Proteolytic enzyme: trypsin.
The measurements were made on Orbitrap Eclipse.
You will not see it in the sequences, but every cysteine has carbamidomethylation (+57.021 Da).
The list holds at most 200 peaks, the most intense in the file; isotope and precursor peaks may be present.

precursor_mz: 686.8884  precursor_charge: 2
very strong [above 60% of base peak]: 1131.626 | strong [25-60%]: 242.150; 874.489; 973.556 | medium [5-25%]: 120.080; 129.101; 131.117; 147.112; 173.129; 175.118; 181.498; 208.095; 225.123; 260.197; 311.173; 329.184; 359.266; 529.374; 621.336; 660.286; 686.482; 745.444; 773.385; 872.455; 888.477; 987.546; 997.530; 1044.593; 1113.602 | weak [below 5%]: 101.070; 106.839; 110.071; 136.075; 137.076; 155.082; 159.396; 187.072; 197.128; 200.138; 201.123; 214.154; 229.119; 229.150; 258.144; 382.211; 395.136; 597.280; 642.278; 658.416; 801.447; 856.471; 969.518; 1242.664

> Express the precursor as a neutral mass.
The m/z less the proton mass (1.00728), all multiplied by 2, is 1371.762 Da.

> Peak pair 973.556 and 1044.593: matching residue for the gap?
The interval measures 71.037 and matches alanine (A), residue mass 71.037.

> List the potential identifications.
LQSAVESEGIVLK - 99%

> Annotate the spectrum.
101.070: immonium Q | 129.101: y1-H2O | 147.112: y1 | 187.072: int. EG | 201.123: int. VE-CO | 214.154: a2 | 225.123: b2-NH3 | 229.119: int. VE | 242.150: b2 | 258.144: int. SAV | 260.197: y2 | 311.173: b3-H2O | 329.184: b3 | 359.266: y3 | 382.211: b4-H2O | 529.374: y5 | 621.336: y12-H2O^2+ | 658.416: y6 | 745.444: y7 | 856.471: y8-H2O | 874.489: y8 | 973.556: y9 | 1044.593: y10 | 1131.626: y11 | 1242.664: y12-NH3

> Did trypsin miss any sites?
None present.

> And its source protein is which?
Nucleolar complex-associated protein 3 N-terminal domain-containing protein (TGME49_218070, A0A125YPZ6), residues 905 to 917.

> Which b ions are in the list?
b2 and b3.